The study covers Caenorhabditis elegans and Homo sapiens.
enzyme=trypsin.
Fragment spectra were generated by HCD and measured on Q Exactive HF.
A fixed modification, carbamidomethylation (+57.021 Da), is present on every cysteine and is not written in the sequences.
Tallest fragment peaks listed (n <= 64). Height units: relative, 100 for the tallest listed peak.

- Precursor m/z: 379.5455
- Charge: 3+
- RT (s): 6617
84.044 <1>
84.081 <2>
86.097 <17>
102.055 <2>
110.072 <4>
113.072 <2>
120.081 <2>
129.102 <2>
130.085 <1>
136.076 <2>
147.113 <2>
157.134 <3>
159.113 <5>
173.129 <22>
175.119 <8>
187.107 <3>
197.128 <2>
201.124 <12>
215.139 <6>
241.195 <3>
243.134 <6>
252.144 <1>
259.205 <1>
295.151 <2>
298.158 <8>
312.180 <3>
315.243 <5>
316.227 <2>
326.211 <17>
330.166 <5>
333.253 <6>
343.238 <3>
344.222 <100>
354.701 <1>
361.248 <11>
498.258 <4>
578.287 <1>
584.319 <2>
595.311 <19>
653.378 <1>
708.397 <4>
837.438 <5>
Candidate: VSLELPWHR
Estimated confidence: 99%
Also possible: -
Intensity explained: 30%; Bond coverage: 7 of 8; From protein: TEP1-F (tep-1, Q7YTU0); Residues: 280-288
Annotated peaks: 175.119 y1, 312.180 y2, 498.258 y3, 595.311 y4, 298.158 y4++, 708.397 y5, 354.701 y5++, 837.438 y6, 187.107 b2, 295.151 y2-NH3, 578.287 y4-NH3, 159.113 a2, 330.166 int(SLE), 84.044 immonium E-H2O, 86.097 immonium L/I, 102.055 immonium E, 110.072 immonium H